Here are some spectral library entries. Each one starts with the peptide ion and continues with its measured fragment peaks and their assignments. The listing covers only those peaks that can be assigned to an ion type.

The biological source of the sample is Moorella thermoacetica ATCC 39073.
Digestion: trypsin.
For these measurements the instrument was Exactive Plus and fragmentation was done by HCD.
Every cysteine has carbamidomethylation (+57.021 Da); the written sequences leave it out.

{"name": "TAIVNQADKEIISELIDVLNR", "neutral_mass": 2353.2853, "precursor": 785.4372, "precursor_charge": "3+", "mass": [173.09,175.12,183.11,185.16,189.09,199.07,199.18,201.12,213.16,215.14,217.08,227.17,229.12,243.11,243.13,272.13,286.17,289.16,312.15,314.14,328.18,330.16,402.24,429.17,443.25,471.25,499.29,501.31,526.77,527.26,535.78,592.32,599.32,610.32,616.34,627.34,648.86,670.38,683.37,692.37,698.38,712.40,729.42,747.89,813.40,842.51,920.00,941.50,953.54,971.55,985.53,1026.55,1035.06,1040.57,1041.56,1052.53,1058.58,1070.54,1091.61,1155.64,1166.60,1171.66,1183.63,1284.75,1296.71,1413.79,1512.78], "i": [28,18,5,5,4,4,7,6,4,4,14,4,3,6,4,10,35,24,7,2,4,14,25,4,4,3,3,66,3,2,22,11,6,5,95,8,4,4,5,3,6,4,100,3,7,55,2,7,4,26,6,2,7,5,5,8,76,59,3,3,4,30,49,7,10,5,4], "assignment": ["b2","y1","int(IS-H2O)","int(IV-CO)","int(SE-CO)","int(SE-H2O)","int(II-CO)","int(IS)","int(IV)","int(EI-CO)","int(SE)","int(II)","int(ID)","int(NQ)","int(EI)","y2-NH3","b3","y2","int(ISE-H2O)","int(NQA)","int(IDV)","int(ISE)","y3","int(NQAD)","int(EIIS)","b9(2+)","b5","y4","b10-H2O(2+)","b10-NH3(2+)","b10(2+)","b11(2+)","y5-NH3","b6-NH3","y5","b6","b12(2+)","a7","b13-H2O(2+)","b13(2+)","b7","y6-NH3","y6","b14-H2O(2+)","b8","y7","y16-NH3(2+)","b9","y8-H2O","y8","y17(2+)","y18-NH3(2+)","y18(2+)","y9-H2O","y9-H2O isotope","b10-H2O","y9","b10","y19(2+)","a11","b11-NH3","y10","b11","y11","b12","y12","b14"]}
ID confidence: very high

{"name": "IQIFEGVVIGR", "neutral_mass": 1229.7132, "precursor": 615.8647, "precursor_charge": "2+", "mass": [86.10,101.07,102.06,112.09,120.08,143.12,158.09,171.11,175.12,214.15,224.14,225.12,232.14,233.16,242.15,261.16,277.12,286.14,334.14,345.22,355.23,433.21,444.29,543.36,550.32,600.38,711.41,729.43,876.49,989.58,1100.61,1117.63], "i": [100,4,4,2,19,4,3,5,14,6,1,13,5,5,55,3,3,1,2,4,6,2,6,2,5,20,1,14,34,46,4,2], "assignment": ["immonium L/I","immonium Q","immonium E","immonium R-NH3","immonium F","int(IG-CO)","y1-NH3","int(IG)","y1","a2","b2-H2O","b2-NH3","y2","int(IF-CO)","b2","int(IF)","int(FE)","int(EGV)","int(FEG)","y3","b3","int(FEGV)","y4","y5","y10-H2O(2+)","y6","y7-H2O","y7","y8","y9","y10-NH3","y10"]}
ID confidence: very high